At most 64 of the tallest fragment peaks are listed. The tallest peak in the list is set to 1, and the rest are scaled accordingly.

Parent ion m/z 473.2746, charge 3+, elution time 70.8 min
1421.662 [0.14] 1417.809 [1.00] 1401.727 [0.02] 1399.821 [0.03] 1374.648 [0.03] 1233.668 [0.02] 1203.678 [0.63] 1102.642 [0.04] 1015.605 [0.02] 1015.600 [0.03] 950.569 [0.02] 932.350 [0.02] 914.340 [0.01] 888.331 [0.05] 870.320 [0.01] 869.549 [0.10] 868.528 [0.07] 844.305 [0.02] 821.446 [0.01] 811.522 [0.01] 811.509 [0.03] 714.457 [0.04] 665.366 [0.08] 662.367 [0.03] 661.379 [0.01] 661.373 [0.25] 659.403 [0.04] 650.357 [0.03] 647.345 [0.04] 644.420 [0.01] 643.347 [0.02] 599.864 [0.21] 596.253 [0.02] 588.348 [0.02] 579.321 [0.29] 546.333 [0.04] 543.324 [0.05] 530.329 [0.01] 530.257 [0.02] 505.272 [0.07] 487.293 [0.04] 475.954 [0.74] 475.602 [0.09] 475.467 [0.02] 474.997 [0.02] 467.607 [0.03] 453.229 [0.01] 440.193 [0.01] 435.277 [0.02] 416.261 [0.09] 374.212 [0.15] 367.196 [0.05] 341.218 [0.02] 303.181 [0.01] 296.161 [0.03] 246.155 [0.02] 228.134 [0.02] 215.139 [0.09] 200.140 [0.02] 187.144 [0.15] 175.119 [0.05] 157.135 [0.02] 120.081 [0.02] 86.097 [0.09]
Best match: TLTSFGPANLIKR (firm)
Mods: none | Elemental formula: C64H108N18O18 | Mass error: -4.9 ppm | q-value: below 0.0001 | Stretches of unproven order: T1-L2, A8-K12
Explained peaks: 86.10 is imm(L/I), 120.08 is imm(F), 175.12 is y1, 187.14 is a2, 200.14 is y3-NH3(2+), 215.14 is b2, 341.22 is NLI internal, 467.61 is prec-NH3(3+), 714.46 is y6, 811.51 is y7, 868.53 is y8, 1015.61 is y9, 1102.64 is y10, 1203.68 is y11, 1417.81 is prec

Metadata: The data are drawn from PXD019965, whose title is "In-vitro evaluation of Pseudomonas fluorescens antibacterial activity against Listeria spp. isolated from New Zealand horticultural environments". The biological material was derived from Pseudomonas fluorescens. The proteins had been digested by trypsin. The spectra were recorded on TripleTOF 6600.